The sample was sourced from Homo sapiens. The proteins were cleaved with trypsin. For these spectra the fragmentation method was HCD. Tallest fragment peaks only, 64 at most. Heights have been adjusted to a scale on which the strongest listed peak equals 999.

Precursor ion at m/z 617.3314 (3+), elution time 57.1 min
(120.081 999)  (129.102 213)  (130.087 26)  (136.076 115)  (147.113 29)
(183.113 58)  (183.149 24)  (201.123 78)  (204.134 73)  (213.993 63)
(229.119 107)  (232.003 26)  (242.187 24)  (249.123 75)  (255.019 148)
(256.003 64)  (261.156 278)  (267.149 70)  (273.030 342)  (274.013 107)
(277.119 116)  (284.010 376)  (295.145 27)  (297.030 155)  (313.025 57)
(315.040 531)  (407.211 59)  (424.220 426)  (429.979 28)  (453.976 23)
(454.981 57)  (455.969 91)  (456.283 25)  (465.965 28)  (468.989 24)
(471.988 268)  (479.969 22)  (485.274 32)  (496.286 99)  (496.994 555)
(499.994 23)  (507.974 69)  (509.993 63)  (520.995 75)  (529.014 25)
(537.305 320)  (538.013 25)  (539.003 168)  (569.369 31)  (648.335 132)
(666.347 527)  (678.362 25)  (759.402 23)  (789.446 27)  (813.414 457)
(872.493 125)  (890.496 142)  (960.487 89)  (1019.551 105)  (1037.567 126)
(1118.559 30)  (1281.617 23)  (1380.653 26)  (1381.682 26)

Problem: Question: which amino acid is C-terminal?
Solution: K, that is, lysine.

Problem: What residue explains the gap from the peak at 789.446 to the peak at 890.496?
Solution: The spacing of 101.050 matches threonine (T), whose residue mass is 101.048.

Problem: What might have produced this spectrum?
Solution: LDLKVYGTFFEIYGGK (high)

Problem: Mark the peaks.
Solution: 120.081 (immonium F); 666.347 (y6); 813.414 (y7); 424.220 (y4); 537.305 (y5); 261.156 (y3); 129.102 (y1-H2O); 890.496 (b8); 648.335 (y6-H2O); 1037.567 (b9); 872.493 (b8-H2O); 277.119 (internal FE); 136.076 (immonium Y); 229.119 (b2); 1019.551 (b9-H2O); 960.487 (y8); 201.123 (a2); 249.123 (internal TF); 204.134 (y2); 267.149 (internal FF-CO); 407.211 (y7++); 569.369 (b5); 1118.559 (y10); 147.113 (y1); 295.145 (internal FF); 789.446 (b7); 130.087 (y1-NH3); 456.283 (internal DLKV); 242.187 (internal LK); 1281.617 (y11)

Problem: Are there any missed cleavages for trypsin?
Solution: Number missed: 1, directly after K4.

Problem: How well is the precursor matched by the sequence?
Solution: The deviation from the calculated m/z of 617.3293 is +3.3 ppm.